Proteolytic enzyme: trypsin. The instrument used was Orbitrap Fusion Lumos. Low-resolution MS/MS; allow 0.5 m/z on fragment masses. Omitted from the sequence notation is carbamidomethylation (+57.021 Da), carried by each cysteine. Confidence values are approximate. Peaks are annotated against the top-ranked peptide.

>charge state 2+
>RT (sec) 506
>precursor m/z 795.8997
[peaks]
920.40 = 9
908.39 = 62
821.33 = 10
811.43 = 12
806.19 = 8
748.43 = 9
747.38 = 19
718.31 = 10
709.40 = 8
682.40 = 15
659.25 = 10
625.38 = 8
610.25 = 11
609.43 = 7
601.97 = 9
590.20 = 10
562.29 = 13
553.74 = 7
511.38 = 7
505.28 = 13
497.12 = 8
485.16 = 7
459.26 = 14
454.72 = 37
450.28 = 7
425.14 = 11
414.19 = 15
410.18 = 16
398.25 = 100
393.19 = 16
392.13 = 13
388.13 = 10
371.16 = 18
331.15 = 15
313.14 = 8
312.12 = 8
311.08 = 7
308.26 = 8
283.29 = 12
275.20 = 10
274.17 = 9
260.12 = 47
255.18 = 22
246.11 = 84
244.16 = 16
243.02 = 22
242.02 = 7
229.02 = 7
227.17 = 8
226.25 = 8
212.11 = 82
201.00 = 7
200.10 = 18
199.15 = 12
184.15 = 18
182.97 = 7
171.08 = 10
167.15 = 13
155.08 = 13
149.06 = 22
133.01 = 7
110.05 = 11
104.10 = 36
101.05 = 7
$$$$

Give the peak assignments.
133.01: a1+
226.25: y2-H2O+
227.17: y2-NH3+
244.16: y2+
246.11: a2+
274.17: b2+
371.16: b3+
398.25: y4+
454.72: y10++
485.16: b4+
505.28: y11++
553.74: y12++
625.38: y7+
682.40: y8+
811.43: y9+
908.39: y10+

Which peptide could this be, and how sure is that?
CLPNPTPEGGAVPGPK (prob. 0.99)

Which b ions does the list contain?
b2, b3 and b4.

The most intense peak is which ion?
The ion y4+ gives the peak at m/z 398.25; it corresponds to the last 4 residues (PGPK), charge 1+.

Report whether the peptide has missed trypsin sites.
No, none.